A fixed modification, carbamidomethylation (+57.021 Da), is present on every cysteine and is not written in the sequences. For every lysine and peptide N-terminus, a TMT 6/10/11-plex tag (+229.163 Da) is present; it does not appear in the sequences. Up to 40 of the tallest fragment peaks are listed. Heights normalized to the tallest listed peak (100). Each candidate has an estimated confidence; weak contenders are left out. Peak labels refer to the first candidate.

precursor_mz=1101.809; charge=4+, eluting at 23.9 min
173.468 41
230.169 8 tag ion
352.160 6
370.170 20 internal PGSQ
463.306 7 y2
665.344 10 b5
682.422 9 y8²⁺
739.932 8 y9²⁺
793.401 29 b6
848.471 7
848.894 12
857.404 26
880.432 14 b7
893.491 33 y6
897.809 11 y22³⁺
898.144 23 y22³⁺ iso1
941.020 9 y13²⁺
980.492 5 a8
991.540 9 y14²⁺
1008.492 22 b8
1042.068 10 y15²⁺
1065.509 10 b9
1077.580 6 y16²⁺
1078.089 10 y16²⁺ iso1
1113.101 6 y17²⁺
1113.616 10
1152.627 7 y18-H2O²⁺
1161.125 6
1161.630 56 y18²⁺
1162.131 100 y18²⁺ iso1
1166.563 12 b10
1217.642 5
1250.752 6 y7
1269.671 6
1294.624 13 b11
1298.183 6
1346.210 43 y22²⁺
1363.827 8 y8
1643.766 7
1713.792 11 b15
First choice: SGAGYQSQGTQSFNAPGSQPAATTSVTDDLKPFGESK (99%)
Mods: only the fixed ones
Bond coverage: 19 of 36
Source protein: RNA polymerase II degradation factor 1 (CTHT_0035110, G0S6P4)
Location: 812-848
Order not fixed by the main ion series: S1-Y5, S12-A15, P16-Q19, S25-D28, P32-E35, S36-K37

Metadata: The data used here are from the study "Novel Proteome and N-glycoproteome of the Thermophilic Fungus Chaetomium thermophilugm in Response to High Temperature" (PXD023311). The sample originates from Thermochaetoides thermophila. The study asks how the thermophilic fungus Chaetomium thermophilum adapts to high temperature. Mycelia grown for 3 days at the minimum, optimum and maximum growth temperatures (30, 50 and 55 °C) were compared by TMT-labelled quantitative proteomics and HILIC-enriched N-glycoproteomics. Conditions of this sample: strain: CGMCC 3.17990; material: mycelium; medium: CCM medium; time: 3 days growth; temperature: 30, 50 and 55 °C mixed in one TMT set; fraction: 2. Proteins were cut into peptides with trypsin. Data were collected with HCD fragmentation on Q Exactive Plus.